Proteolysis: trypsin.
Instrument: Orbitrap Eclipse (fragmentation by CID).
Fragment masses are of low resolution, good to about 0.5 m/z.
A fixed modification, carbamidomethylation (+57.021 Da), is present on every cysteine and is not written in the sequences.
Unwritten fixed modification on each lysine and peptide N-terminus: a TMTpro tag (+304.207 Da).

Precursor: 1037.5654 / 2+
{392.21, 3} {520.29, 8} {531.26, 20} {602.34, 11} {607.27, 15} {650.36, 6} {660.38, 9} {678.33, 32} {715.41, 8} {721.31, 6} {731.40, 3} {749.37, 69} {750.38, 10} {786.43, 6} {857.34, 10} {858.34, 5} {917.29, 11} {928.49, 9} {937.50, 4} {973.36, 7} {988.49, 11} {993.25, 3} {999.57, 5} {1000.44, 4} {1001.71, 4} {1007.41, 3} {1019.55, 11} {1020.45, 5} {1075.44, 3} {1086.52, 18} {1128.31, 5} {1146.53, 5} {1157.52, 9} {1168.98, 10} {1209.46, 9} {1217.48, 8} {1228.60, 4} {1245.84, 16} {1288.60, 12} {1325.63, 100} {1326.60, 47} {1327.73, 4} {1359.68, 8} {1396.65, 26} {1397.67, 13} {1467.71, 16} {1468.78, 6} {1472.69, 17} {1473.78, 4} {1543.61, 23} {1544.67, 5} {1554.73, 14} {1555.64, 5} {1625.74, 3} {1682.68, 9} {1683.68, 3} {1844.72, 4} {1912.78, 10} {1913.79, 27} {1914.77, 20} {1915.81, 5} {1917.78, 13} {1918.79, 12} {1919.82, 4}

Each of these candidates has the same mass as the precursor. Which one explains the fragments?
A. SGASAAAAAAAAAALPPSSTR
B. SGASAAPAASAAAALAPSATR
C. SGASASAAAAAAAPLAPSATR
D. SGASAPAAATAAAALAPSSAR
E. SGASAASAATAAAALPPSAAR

It is B, SGASAAPAASAAAALAPSATR.

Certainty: 99%
Identified fragments:
y(5) 531.26
y(6) 602.34
y(7) 715.41
y(8) 786.43
y(9) 857.34
y(10) 928.49
y(11) 999.57
y(12) 1086.52
y(13) 1157.52
y(14) 1228.60
y(15) 1325.63
y(16) 1396.65
y(17) 1467.71
y(18) 1554.73
y(19) 1625.74
y(20) 1682.68
b(1) 392.21
b(3) 520.29
b(4) 607.27
b(5) 678.33
b(6) 749.37
b(8) 917.29
b(9) 988.49
b(10) 1075.44
b(11) 1146.53
b(12) 1217.48
b(13) 1288.60
b(14) 1359.68
b(15) 1472.69
b(5)-18 660.38
b(6)-18 731.40
a(5) 650.36
a(6) 721.31
b(6) 13C 750.38
y(9) 13C 858.34
y(15) 13C 1326.60
y(16) 13C 1397.67
y(17) 13C 1468.78
b(15) 13C 1473.78
y(18) 13C 1555.64
y(20) 13C 1683.68